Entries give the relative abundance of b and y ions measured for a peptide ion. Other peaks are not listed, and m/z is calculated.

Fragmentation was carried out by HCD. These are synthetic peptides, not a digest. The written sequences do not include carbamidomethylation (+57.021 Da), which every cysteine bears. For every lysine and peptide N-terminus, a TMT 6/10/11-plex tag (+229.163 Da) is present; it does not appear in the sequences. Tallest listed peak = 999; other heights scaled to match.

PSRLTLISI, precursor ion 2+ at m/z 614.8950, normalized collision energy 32
505.83[999] = b7 2+
549.35[799] = b8 2+
219.13[599] = y2
449.29[400] = b6 2+

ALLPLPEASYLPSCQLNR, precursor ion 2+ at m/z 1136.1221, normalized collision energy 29
527.38[999] = b3
1744.87[569] = y15
414.29[559] = b2
1534.73[310] = y13
737.51[280] = b5
301.21[190] = b1
874.42[160] = y7
1397.82[80] = b11
1308.64[70] = y11
1857.95[60] = y16
624.43[50] = b4
1237.60[50] = y10
175.12[40] = y1
963.61[40] = b7
987.50[40] = y8
1284.74[40] = b10
767.87[30] = y13 2+
1150.57[30] = y9
1647.82[30] = y14
929.48[20] = y16 2+
1034.64[20] = b8
1121.68[20] = b9
1971.04[20] = y17
289.16[10] = y2
530.30[10] = y4
872.94[10] = y15 2+
1437.68[10] = y12

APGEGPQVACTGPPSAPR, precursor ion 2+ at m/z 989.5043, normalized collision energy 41
301.21[999] = b1
1013.48[410] = y10
681.37[330] = y7
624.35[320] = y6
584.32[280] = b4
272.17[250] = y2
1394.68[230] = y14
641.35[200] = b5
942.45[200] = y9
866.46[190] = b7
1677.80[190] = y17
782.42[180] = y8
1112.55[170] = y11
175.12[140] = y1
343.21[140] = y3
1337.66[130] = y13
455.28[100] = b3
527.29[90] = y5
965.53[80] = b8
398.26[60] = b2
1036.56[60] = b9
1240.61[50] = y12
1580.75[50] = y16
430.24[40] = y4
738.40[30] = b6
1354.66[30] = b12
1523.73[30] = y15
839.40[20] = y17 2+
1196.59[20] = b10
1297.64[20] = b11
669.34[10] = y13 2+
762.37[10] = y15 2+

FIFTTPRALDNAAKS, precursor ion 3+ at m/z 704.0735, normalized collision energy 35
696.40[999] = b10 2+
719.42[639] = y5
377.24[430] = b1
490.32[250] = b2
867.49[200] = y14 2+
839.49[180] = b5
534.34[170] = y3
810.95[170] = y13 2+
463.31[160] = y2
738.44[140] = b4
605.38[130] = y4
637.39[130] = b3
546.82[120] = b7 2+
636.37[110] = y10 2+
834.45[100] = y6
737.41[80] = y12 2+
947.54[50] = y7
1018.57[50] = y8
686.89[40] = y11 2+
753.42[40] = b11 2+
788.94[40] = b12 2+
582.34[30] = b8 2+
638.88[30] = b9 2+
824.46[30] = b13 2+

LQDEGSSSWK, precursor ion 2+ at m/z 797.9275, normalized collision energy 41
586.34[999] = b3
343.25[729] = b1
376.28[709] = y1
471.31[390] = b2
562.36[340] = y2
649.39[240] = y3
715.38[240] = b4
736.42[190] = y4
880.47[180] = y6
772.40[170] = b5
859.44[160] = b6
1009.52[160] = y7
946.47[120] = b7
823.45[90] = y5
1033.50[90] = b8
1124.54[70] = y8
1252.60[50] = y9
1219.58[20] = b9

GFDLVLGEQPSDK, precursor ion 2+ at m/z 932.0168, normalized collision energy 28
931.55[999] = b7
376.28[450] = y1
675.39[420] = y4
549.29[380] = b3
761.44[310] = b5
874.52[250] = b6
989.51[240] = y7
1188.65[220] = b9
1102.59[190] = y8
1314.75[190] = y10
1060.59[180] = b8
662.37[140] = b4
1487.76[140] = b12
803.45[110] = y5
1201.66[80] = y9
434.26[40] = b2
491.30[30] = y2
287.19[20] = b1
1429.77[20] = y11
601.33[10] = y9 2+

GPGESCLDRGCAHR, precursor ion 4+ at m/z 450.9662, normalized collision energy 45
287.19[999] = b1
441.27[699] = b3
175.12[480] = y1
570.31[250] = b4
600.27[160] = y5
378.69[120] = y6 2+
492.74[100] = y8 2+
436.20[90] = y7 2+
312.18[70] = y2
384.24[70] = b2
572.76[60] = y9 2+
383.21[50] = y3
616.27[40] = y10 2+
543.25[30] = y4
657.34[20] = b5

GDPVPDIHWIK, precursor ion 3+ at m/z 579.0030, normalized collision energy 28
463.29[999] = y5 2+
675.44[979] = y3
530.78[889] = b8 2+
810.42[779] = b6
489.36[659] = y2
406.75[529] = y4 2+
402.22[420] = b2
376.28[340] = y1
623.82[340] = b9 2+
923.50[340] = b7
569.33[330] = y7 2+
598.34[330] = b4
667.40[290] = y9 2+
680.37[90] = b10 2+
812.50[90] = y4
499.27[30] = b3
338.22[10] = y3 2+
618.87[10] = y8 2+
1060.56[10] = b8
1137.66[10] = y7

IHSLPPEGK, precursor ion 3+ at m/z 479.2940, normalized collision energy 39
659.39[999] = y4
330.20[989] = y4 2+
378.73[899] = y5 2+
567.35[769] = b3
433.30[669] = y2
562.34[480] = y3
480.31[420] = b2
343.25[380] = b1
284.18[270] = b3 2+
680.43[250] = b4
240.66[240] = b2 2+
756.45[210] = y5
376.28[80] = y1
340.72[40] = b4 2+
478.78[30] = y7 2+

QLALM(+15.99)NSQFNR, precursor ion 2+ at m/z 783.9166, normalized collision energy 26
358.23[999] = b1
471.31[769] = b2
542.35[699] = b3
1209.60[539] = y10
655.43[529] = b4
1096.52[370] = y9
175.12[350] = y1
1025.48[300] = y8
765.36[220] = y6
802.47[200] = b5
912.40[200] = y7
1131.60[180] = b8
916.51[130] = b6
1003.54[130] = b7
1278.67[130] = b9
436.23[100] = y3
564.29[100] = y4
651.32[90] = y5
289.16[80] = y2

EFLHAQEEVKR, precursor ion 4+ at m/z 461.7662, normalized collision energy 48
359.21[999] = b1
506.28[749] = b2
619.37[330] = b3
175.12[230] = y1
544.82[120] = y7 2+
378.72[60] = b4 2+
380.75[50] = y4 2+
509.30[40] = y6 2+
316.23[30] = y3 2+
445.27[30] = y5 2+
266.69[20] = y2 2+
414.23[20] = b5 2+
613.35[20] = y8 2+
889.53[20] = y5
756.42[10] = b4

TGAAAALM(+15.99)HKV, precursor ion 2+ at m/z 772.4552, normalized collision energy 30
713.92[999] = b10 2+
475.34[599] = y2
601.35[599] = b5
612.40[599] = y3
785.47[599] = b7
331.22[400] = b1
459.28[400] = b3
530.31[400] = b4
672.39[400] = b6
932.51[200] = b8
1213.69[200] = y10